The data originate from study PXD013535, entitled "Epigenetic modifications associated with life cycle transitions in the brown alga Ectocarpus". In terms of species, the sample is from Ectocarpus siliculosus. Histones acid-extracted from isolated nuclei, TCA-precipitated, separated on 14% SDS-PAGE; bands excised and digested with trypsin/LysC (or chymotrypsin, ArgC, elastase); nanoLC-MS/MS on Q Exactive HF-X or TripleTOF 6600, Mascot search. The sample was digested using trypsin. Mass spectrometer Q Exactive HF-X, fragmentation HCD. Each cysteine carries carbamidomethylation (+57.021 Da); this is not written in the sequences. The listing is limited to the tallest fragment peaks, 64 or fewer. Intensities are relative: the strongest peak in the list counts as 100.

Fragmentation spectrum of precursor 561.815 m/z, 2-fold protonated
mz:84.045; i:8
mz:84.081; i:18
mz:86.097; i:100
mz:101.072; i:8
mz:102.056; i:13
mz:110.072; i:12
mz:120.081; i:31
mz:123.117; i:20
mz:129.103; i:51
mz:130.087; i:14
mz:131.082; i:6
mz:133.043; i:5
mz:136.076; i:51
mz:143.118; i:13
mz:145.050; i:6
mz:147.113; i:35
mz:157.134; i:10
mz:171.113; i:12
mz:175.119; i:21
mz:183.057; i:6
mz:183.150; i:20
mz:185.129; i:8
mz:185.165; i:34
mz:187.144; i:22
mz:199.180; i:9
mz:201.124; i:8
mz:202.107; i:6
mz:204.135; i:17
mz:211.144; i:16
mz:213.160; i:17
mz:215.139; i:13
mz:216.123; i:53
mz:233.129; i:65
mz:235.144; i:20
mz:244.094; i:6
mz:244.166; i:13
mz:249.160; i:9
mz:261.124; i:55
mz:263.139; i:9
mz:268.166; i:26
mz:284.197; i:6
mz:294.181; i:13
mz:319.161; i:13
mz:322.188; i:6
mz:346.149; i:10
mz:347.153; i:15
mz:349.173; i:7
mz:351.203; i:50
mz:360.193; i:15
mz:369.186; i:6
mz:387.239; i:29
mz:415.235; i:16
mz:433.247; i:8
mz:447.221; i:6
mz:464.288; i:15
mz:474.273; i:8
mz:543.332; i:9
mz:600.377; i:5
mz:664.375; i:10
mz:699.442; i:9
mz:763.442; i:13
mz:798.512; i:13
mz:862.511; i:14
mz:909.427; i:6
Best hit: PYVVTGM[+15.9949]IVK [about even]
Peaks accounted for:
ion	m/z
immonium K-NH3	84.081
immonium L/I	86.097
y1-H2O	129.103
y1-NH3	130.087
immonium Y	136.076
y1	147.113
a2	233.129
b2	261.124
b3	360.193
y6-CH4SO	600.377
y6	664.375
y7-CH4SO	699.442
y7	763.442
y8-CH4SO	798.512
y8	862.511